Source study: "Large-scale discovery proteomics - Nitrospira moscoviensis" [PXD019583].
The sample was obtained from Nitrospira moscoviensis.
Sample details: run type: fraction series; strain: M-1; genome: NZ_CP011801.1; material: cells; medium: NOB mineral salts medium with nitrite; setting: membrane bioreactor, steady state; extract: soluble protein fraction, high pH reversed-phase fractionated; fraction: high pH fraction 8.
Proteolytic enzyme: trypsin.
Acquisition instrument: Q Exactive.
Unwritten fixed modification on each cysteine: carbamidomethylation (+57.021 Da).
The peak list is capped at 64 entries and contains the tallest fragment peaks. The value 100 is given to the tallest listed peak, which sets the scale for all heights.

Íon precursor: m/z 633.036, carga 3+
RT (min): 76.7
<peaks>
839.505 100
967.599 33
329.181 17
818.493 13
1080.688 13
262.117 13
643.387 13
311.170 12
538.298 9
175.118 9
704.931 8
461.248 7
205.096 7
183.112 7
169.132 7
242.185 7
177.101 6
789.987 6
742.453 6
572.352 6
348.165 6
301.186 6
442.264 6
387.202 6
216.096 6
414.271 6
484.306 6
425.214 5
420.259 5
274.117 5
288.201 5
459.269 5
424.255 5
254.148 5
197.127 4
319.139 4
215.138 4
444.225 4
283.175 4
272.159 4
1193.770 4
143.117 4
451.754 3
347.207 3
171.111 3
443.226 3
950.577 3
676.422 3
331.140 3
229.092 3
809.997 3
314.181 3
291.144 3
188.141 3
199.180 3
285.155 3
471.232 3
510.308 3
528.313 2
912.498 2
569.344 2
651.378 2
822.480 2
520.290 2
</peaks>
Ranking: {"GGFGGLGGTLIKPVALANVR": "very high, 99%"}
PTMs: none | Molecular formula: C86H145N25O23 | Calculated monoisotopic mass: 1896.0945 Da | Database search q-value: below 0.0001 | Organism: Nitrospira moscoviensis | Order not fixed by the main ion series: G1-F3, G5-L6, G8-T9, A17-V19
Peak annotations: 175.12 [y1+] | 459.27 [y4+] | 572.35 [y5+] | 643.39 [y6+] | 742.45 [y7+] | 839.51 [y8+] | 420.26 [y8++] | 967.60 [y9+] | 484.31 [y9++] | 1080.69 [y10+] | 1193.77 [y11+] | 676.42 [y13++] | 704.93 [y14++] | 789.99 [y16++] | 818.49 [y17++] | 262.12 [b3+] | 319.14 [b4+] | 822.48 [y8-NH3+] | 950.58 [y9-NH3+] | 471.23 [b6-H2O+] | 912.50 [b11-H2O+] | 291.14 [a4+] | 143.12 [int. GL-CO] | 169.13 [int. PV-CO] | 171.11 [int. GL] | 177.10 [int. GF-CO] | 197.13 [int. PV] | 205.10 [int. GF] | 215.14 [int. TL] | 216.10 [int. GGT] | 242.19 [int. IK] | 254.15 [int. GTL-H2O] | 272.16 [int. GTL] | 285.16 [int. ANV] | 329.18 [int. LGGT]